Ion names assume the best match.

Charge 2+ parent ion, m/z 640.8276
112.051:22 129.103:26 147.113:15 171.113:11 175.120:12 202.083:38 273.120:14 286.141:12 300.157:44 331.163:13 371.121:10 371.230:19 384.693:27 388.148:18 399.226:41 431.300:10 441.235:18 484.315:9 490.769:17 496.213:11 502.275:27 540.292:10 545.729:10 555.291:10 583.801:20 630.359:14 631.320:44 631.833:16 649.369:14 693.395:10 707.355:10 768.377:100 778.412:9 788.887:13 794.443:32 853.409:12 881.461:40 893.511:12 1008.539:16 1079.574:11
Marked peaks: 147.11 (y1), 431.30 (y4), 693.40 (y6), 794.44 (y7), 893.51 (y8), 1008.54 (y9), 1079.57 (y10), 540.29 (y10 2+), 202.08 (b2), 273.12 (b3), 388.15 (b4), 129.10 (y1-H2O), 371.12 (b4-NH3), 286.14 (int(ADV))
Proposed peptide: SNADVTFDKGVK
Confidence: firm
Modified residues: none | Calculated monoisotopic mass: 1279.6408 Da | Mass error: -0.1 ppm | Intensity explained: 29% | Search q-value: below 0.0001

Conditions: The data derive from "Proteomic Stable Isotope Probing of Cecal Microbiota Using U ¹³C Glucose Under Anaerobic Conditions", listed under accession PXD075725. Sample conditions: organism: mouse cecal microbiota; treatment: 100% U-13C glucose labelling; medium: deoxygenated M9 medium with 0.3 g/L sodium thioglycolate; setting: anaerobic incubation. The proteins had been digested by trypsin. Instrument: Orbitrap Fusion Lumos (fragmentation by HCD).